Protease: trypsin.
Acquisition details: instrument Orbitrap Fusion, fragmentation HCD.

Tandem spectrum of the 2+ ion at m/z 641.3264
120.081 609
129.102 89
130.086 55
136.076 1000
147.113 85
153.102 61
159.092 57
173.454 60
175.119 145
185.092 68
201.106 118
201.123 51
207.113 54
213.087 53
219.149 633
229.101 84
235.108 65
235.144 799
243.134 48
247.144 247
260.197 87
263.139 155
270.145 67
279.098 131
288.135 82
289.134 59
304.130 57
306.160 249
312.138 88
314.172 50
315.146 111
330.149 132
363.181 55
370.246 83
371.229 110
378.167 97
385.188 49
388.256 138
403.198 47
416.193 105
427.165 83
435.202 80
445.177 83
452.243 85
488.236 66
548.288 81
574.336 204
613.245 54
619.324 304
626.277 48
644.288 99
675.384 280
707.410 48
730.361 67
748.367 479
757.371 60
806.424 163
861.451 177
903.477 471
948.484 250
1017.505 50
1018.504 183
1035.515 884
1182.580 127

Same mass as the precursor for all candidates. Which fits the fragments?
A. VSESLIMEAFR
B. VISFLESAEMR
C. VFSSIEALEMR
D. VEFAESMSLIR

Which one? C, VFSSIEALEMR.

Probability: 90%
Assigned peaks: y1 175.119 | y2 306.160 | y3 435.202 | y4 548.288 | y5 619.324 | y6 748.367 | y7 861.451 | y8 948.484 | y9 1035.515 | y10 1182.580 | b2 247.144 | y2-NH3 289.134 | y6-H2O 730.361 | y9-H2O 1017.505 | b4-H2O 403.198 | a2 219.149 | internal SI 201.123 | internal FS-CO 207.113 | internal FS 235.108 | internal IE 243.134 | internal IEA 314.172 | imm F 120.081
Likely co-fragmented peptide: VYDPMTWQLK, 2+, precursor 640.82. Ions: y1 147.113 | y2 260.197 | b2 263.139 | b3 378.167 | y3 388.256 | y4 574.336 | y5 675.384 | y6 806.424 | y7 903.477 | y8 1018.504